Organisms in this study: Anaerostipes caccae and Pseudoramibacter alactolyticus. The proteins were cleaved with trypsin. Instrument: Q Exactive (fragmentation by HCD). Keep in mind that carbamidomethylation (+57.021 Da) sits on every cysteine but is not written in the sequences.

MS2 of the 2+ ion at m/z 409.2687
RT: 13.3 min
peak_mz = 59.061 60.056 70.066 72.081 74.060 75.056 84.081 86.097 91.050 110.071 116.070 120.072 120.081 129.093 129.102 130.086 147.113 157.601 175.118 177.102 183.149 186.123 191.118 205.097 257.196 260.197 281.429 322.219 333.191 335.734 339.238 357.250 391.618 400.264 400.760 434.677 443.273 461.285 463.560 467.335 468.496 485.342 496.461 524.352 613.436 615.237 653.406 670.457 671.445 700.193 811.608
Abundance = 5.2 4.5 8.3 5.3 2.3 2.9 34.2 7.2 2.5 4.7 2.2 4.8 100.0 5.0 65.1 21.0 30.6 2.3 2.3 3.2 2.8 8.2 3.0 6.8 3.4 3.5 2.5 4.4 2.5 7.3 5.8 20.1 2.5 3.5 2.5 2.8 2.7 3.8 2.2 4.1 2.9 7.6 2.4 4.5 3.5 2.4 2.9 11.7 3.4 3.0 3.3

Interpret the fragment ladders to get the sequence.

The neutral mass calculated from the precursor m/z 409.2687 and charge 2+ is 816.523 Da.

The y ladder begins at 19.018 (water plus a proton) and is read from the C-terminus:
y1 147.113: +128.095 = K
y2 260.197: +113.084 = L/I
y3 357.250: +97.053 = P
y4 485.342: +128.092 = K
y5 613.436: +128.094 = K
y6 670.457: +57.021 = G
From the final y ion to the whole peptide (MH+): 147.07 = F

b ladder as read from the N-terminus, with a proton (1.007) as the base:
b2 205.097: +204.090 = a mass that would fit F + G
b3 333.191: +128.094 = K
b4 461.285: +128.094 = K
Spacing between the final b ion and MH+ minus water: 338.23 = unidentified residues

FGKKPIK matches; calculated mass 816.522 Da. The ladders do not distinguish L from I.

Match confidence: 0.99
Identified fragments: imm. P 70.07 | imm. K-NH3 84.08 | imm. L/I 86.10 | imm. F 120.08 | y1-H2O 129.10 | y1-NH3 130.09 | y1 147.11 | a2 177.10 | int. GK 186.12 | b2 205.10 | int. KK 257.20 | y2 260.20 | b3 333.19 | y6²⁺ 335.73 | y3-H2O 339.24 | y3 357.25 | prec-H2O²⁺ 400.26 | prec-NH3²⁺ 400.76 | b4-H2O 443.27 | b4 461.29 | y4-H2O 467.34 | y4 485.34 | y5 613.44 | b6-H2O 653.41 | y6 670.46